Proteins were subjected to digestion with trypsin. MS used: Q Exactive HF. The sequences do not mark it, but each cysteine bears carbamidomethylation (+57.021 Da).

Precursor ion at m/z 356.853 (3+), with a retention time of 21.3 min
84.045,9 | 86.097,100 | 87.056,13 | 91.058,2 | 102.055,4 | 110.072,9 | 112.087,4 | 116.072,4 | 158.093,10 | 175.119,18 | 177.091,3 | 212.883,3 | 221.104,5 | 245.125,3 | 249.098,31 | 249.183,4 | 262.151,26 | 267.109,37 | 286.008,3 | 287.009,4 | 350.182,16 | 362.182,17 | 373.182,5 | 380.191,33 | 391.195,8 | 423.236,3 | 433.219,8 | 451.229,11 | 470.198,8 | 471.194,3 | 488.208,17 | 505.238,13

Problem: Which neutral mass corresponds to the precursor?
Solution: Multiplying (m/z − 1.00728) by 3 gives a neutral mass of 1067.537 Da.

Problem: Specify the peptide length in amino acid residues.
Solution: It has 9 residues.

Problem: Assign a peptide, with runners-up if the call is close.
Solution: EHLAINESR [0.99]

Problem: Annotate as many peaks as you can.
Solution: 86.097 -> L/I immonium, 267.109 -> b2, 380.191 -> b3, 249.098 -> b2-H2O, 262.151 -> y2, 175.119 -> y1, 362.182 -> b3-H2O, 488.208 -> y4-NH3, 87.056 -> N immonium, 505.238 -> y4, 451.229 -> b4, 158.093 -> y1-NH3, 110.072 -> H immonium, 84.045 -> E-H2O immonium, 433.219 -> b4-H2O, 391.195 -> y3, 373.182 -> y3-H2O, 112.087 -> R-NH3 immonium, 102.055 -> a1, 245.125 -> y2-NH3, 423.236 -> a4

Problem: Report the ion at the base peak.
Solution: The ion L/I immonium gives the peak at m/z 86.097; it corresponds to the immonium ion of leucine or isoleucine.